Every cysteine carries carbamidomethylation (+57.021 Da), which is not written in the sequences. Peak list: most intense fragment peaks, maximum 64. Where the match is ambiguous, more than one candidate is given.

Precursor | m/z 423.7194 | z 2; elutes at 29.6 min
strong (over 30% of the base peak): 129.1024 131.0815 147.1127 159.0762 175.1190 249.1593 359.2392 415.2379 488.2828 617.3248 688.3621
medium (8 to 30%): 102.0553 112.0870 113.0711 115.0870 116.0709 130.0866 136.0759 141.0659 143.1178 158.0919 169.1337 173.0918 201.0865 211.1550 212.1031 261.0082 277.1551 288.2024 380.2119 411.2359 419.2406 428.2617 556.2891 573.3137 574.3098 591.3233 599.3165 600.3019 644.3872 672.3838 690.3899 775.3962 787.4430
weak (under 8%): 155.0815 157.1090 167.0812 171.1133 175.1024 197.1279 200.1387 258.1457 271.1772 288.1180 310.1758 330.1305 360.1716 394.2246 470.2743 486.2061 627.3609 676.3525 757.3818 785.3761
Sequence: ASAEEALR
Match probability: 0.95
Could also be: n/a
Mods: none
Chemical formula: C34H59N11O14
Matched intensity: 54%
Observed mass: 845.424 Da
Fragment annotation:
  688.3621 y6
  175.1190 y1
  617.3248 y5
  488.2828 y4
  131.0815 a2
  159.0762 b2
  359.2392 y3
  775.3962 y7
  212.1031 b3-H2O
  158.0919 y1-NH3
  173.0918 int. AE-CO
  201.0865 int. AE
  599.3165 y5-H2O
  141.0659 b2-H2O
  112.0870 imm. R-NH3
  600.3019 y5-NH3
  288.2024 y2
  102.0553 imm. E
  757.3818 y7-H2O
  157.1090 y1-H2O
  271.1772 y2-NH3
  470.2743 y4-H2O
  330.1305 int. AEE
  288.1180 int. SAE

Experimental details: Cleavage enzyme: trypsin. The data come from Q Exactive.